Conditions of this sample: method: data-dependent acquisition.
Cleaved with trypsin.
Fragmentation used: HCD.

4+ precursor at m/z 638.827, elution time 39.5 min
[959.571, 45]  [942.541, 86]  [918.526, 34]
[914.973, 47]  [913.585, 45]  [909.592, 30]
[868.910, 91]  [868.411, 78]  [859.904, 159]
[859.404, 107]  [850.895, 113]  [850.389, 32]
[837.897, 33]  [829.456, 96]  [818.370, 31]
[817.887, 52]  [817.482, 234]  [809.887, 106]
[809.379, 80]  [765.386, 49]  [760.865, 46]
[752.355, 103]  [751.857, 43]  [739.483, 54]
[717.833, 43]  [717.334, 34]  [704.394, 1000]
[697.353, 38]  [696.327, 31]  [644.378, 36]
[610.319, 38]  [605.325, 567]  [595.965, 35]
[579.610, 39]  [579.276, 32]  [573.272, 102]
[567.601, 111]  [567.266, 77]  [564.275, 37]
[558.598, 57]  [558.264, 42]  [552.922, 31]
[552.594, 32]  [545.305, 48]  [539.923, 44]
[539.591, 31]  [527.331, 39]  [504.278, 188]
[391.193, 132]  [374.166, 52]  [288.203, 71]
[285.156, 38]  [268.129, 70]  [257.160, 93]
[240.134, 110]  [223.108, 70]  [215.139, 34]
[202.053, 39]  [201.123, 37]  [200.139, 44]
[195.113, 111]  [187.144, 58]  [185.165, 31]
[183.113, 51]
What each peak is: y6 at 704.394, y5 at 605.325, y7 at 817.482, y4 at 504.278, b16-NH3++ at 859.904, y3 at 391.193, b16-H2O++ at 859.404, b15-NH3++ iso1 at 809.887, b14-NH3++ at 752.355, a2 at 257.160, b16++ iso1 at 868.910, b15-NH3++ at 809.379, b16++ at 868.411, b2-NH3 at 268.129, TI-CO internal at 187.144, b15++ at 817.887, y3-NH3 at 374.166, VT-H2O internal at 183.113, b14++ at 760.865, b14-H2O++ at 751.857, b16+++ iso1 at 579.610, b2 at 285.156, VT internal at 201.123, TI internal at 215.139, y8 at 918.526, b16+++ at 579.276, b7-H2O at 696.327
Assignment: [+57.0215]-QVSDGVAHIHASFNNTIVTITDR
Certainty: outside chance
Neutral mass: 2551.279 Da